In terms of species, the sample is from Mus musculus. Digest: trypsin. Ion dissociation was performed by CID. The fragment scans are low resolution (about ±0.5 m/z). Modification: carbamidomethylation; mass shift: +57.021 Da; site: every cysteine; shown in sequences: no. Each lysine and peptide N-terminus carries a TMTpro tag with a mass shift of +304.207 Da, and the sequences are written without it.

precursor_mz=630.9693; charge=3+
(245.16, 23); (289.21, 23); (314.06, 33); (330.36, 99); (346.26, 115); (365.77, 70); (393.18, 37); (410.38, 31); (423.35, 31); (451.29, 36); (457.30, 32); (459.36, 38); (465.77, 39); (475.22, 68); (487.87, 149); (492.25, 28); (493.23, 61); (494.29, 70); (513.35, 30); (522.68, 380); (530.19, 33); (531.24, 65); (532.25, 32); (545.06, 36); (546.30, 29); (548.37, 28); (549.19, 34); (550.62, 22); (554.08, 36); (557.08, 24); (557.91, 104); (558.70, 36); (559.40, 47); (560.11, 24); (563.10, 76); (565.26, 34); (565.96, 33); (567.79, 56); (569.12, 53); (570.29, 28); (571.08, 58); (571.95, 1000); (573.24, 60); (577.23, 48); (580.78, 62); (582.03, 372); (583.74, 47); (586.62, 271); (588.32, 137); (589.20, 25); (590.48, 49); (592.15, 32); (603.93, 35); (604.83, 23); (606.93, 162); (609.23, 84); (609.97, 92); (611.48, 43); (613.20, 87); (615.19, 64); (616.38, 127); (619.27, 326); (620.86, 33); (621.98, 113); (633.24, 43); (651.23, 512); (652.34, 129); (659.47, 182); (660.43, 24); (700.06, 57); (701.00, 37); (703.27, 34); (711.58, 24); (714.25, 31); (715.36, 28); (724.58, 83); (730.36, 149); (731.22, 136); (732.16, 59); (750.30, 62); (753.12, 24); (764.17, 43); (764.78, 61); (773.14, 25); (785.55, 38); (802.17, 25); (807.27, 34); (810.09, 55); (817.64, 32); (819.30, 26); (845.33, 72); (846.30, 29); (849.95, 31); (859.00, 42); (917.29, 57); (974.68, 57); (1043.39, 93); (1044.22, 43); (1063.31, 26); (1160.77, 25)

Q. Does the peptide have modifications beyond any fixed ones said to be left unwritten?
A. Affirmative: phosphorylation on S8 and oxidation on M12.

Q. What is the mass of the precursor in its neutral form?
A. Multiplying (m/z − 1.00728) by 3 gives a neutral mass of 1889.886 Da.

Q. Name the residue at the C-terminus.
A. R = arginine.

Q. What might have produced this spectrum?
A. GILAADES[Phospho]VGTM[Oxidation]GNR [95%]

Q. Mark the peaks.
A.
m/z 289.21: y2
m/z 346.26: y3
m/z 493.23: y4
m/z 651.23: y6
m/z 750.30: y7
m/z 917.29: y8
m/z 588.32: b3
m/z 659.47: b4
m/z 330.36: b4²⁺
m/z 730.36: b5
m/z 487.87: b7²⁺
m/z 819.30: y8-H3PO4
m/z 1043.39: b8-H3PO4
m/z 522.68: b8-H3PO4²⁺
m/z 724.58: b12-H3PO4²⁺
m/z 589.20: b3 isotope
m/z 660.43: b4 isotope
m/z 1044.22: b8-H3PO4 isotope

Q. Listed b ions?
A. b3, b4, b5 and b7.

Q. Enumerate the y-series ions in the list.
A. y2, y3, y4, y6, y7 and y8.

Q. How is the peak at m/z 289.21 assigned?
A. The peak at m/z 289.21 comes from y2, that is, the last 2 residues (NR), charge 1+.

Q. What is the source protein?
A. Fructose-bisphosphate aldolase B (Aldob, Q91Y97), residues 29 to 43.